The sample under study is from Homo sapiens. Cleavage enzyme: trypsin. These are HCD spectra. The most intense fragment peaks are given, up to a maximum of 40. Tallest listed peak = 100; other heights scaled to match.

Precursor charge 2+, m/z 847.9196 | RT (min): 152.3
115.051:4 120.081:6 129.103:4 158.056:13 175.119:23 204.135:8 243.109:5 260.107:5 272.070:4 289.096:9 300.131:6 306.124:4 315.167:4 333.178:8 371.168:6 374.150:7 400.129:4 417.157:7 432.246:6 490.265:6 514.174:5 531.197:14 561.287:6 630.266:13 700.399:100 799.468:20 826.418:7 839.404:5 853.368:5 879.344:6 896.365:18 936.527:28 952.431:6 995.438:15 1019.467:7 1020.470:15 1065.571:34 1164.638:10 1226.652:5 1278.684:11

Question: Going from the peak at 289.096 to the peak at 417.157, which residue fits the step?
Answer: The match is glutamine (Q): gap 128.061, residue mass 128.059.

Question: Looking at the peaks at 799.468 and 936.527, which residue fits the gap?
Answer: The peaks are 137.059 apart, matching histidine (H) with residue mass 137.059.

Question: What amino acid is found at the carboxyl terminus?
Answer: Arginine (R)

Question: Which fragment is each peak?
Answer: 175.119 (y1), 490.265 (y4), 700.399 (y6), 799.468 (y7), 936.527 (y8), 1065.571 (y9), 1164.638 (y10), 1278.684 (y11), 158.056 (b1), 289.096 (b2), 417.157 (b3), 531.197 (b4), 630.266 (b5), 896.365 (b7), 995.438 (b8), 272.070 (b2-17), 400.129 (b3-17), 514.174 (b4-17), 879.344 (b7-17), 839.404 (precursor-17(2+)), 243.109 (int QN), 260.107 (int MQ), 374.150 (int MQN)

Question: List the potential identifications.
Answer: (carb)-NMQNVEHVPLSLDR, firm

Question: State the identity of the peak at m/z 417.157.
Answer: The ion observed at m/z 417.157 is b3. It represents the first 3 residues (NMQ), charge 1+.